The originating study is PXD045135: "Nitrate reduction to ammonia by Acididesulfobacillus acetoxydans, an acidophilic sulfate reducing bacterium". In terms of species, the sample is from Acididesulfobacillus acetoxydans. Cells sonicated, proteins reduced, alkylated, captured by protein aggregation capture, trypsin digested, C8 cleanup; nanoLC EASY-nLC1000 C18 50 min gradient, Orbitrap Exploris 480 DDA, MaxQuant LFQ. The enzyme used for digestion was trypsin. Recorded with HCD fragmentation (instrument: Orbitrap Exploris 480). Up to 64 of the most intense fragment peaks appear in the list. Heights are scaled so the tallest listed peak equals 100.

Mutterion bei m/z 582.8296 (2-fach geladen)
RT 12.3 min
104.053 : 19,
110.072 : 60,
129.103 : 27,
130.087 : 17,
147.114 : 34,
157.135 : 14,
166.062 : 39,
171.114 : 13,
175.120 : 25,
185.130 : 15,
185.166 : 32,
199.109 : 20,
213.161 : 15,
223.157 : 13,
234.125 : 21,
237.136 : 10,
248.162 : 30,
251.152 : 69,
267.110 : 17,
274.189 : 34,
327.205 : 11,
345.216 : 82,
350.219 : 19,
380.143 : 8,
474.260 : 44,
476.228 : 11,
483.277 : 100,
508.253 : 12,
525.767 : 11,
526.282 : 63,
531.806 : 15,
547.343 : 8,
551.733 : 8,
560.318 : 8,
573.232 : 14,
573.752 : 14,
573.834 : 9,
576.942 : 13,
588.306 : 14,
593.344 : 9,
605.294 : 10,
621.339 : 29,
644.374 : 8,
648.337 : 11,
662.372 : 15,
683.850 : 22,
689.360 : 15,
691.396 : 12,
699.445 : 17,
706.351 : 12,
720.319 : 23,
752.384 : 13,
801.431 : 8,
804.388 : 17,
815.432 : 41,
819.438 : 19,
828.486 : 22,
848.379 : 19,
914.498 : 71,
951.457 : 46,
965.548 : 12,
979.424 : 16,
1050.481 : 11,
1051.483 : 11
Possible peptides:
1. IHVNINPETK (confidence 0.99)
Mods: none; Elemental formula: C51H85N15O16; Protein: ABC transporter (DEACI_0418, A0A8S0WED2); Residues whose order the peaks leave open: N4-I5, P7-E8
Fragment matches:
* 914.498 = y8
* 251.152 = b2
* 526.282 = y9 2+
* 110.072 = immonium H
* 474.260 = y4
* 815.432 = y7
* 147.114 = y1
* 248.162 = y2
* 129.103 = y1-H2O
* 350.219 = b3
* 130.087 = y1-NH3
* 588.306 = y5
* 223.157 = a2
* 691.396 = b6
* 327.205 = VNI internal
* 560.318 = b5-NH3
Probably co-isolated: TPHEALGIPTK [z=2] - b2 199.109, y3 345.216, y7 699.445, b7 706.351, b8 819.438, y8 828.486, y9 965.548